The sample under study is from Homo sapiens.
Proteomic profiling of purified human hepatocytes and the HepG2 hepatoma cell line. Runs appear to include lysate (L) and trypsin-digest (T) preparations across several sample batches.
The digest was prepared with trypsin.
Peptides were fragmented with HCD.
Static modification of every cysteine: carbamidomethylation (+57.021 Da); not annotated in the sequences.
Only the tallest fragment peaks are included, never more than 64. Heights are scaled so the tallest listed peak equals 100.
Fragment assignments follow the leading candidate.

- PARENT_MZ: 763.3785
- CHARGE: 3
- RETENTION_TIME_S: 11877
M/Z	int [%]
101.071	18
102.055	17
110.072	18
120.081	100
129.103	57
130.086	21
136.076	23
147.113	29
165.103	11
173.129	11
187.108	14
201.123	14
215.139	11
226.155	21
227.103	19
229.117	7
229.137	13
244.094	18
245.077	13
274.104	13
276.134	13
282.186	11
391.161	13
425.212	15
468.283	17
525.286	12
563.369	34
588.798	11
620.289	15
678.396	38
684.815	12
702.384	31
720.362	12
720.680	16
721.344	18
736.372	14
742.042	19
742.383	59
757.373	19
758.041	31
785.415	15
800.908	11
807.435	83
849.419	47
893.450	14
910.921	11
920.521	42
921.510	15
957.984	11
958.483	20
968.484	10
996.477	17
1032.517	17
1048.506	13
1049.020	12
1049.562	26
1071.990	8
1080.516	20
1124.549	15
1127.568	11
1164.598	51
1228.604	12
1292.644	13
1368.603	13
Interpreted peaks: 147.113 y1 +K, 563.369 y4 +FLR, 282.186 y4²⁺, 678.396 y5 +D, 807.435 y6 +E, 920.521 y7 +I, 1049.562 y8 +E, 525.286 y8²⁺, 1164.598 y9 +D, 1292.644 y10 +Q, 720.362 y11²⁺ +F, 910.921 y14²⁺ +SFM[Oxidation], 1080.516 y17²⁺ +PEI, 720.680 y17³⁺, 226.155 b2 +KP, 468.283 b4 +EI, 702.384 b6 +SF, 849.419 b7 +M[Oxidation], 425.212 b7²⁺, 996.477 b8 +F, 1124.549 b9 +Q, 620.289 b10²⁺ +D, 1368.603 b11 +E, 684.815 b11²⁺, 129.103 y1-H2O, 130.086 y1-NH3, 1032.517 y8-NH3, 958.483 y15-H2O²⁺, 1071.990 y17-NH3²⁺, 785.415 b7-CH4SO, 757.373 p-H2O³⁺, 173.129 internal IS-CO, 201.123 internal IS, 227.103 internal PE, 244.094 internal QD, 245.077 internal DE, 276.134 internal FQ, 391.161 internal FQD, 101.071 immonium Q, 102.055 immonium E, 120.081 immonium F
Peptide matches:
* KPEISFM[Oxidation]FQDEIEDFLRK (prob. 99%)
Modifications: oxidation on M7
Elemental formula: C104H158N24O32S
Mass error: -2.5 ppm
Explained intensity: 73%
From protein: E3 UFM1-protein ligase 1 (UFL1, O94874)
Residues: 471-488
Order taken from the database: E3-I4, S5-F6, F15-R17